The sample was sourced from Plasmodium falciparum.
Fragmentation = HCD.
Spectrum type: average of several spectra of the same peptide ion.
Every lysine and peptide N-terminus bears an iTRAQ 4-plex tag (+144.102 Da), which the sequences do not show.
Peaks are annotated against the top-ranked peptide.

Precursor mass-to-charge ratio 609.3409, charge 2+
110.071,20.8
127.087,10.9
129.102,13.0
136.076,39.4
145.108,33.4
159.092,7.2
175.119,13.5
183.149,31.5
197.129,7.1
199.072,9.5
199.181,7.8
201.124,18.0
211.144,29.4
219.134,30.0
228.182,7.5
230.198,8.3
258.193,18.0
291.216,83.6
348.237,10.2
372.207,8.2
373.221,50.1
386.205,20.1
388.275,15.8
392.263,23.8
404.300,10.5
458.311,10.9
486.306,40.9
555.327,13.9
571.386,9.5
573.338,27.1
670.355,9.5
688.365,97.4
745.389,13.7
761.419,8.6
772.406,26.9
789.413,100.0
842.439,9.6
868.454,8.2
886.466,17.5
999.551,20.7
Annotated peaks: 219.134 y2 +LS, 258.193 b1 +I, 373.221 b2 +D, 486.306 b3 +L, 573.338 b4 +S, 688.365 b5 +D, 789.413 b6 +T, 886.466 b7 +P, 999.551 b8 +L, 201.124 y2-H2O, 555.327 b4-H2O, 670.355 b5-H2O, 868.454 b7-H2O, 230.198 a1, 458.311 a3, 761.419 a6, 183.149 int. PL-CO, 211.144 int. PL, 145.108 tag ion
Assignment: IDLSDTPLLS
Certainty: secure, 99%
Other candidates: none found
Modifications: only the fixed ones
Elemental formula: C51[13C]3H92N11[15N]O19
Theoretical neutral mass: 1216.6673 Da
Source protein: Glideosome-associated protein 45 (GAP45, Q8I5I8)
Protein positions: 195-204
Organism: Plasmodium falciparum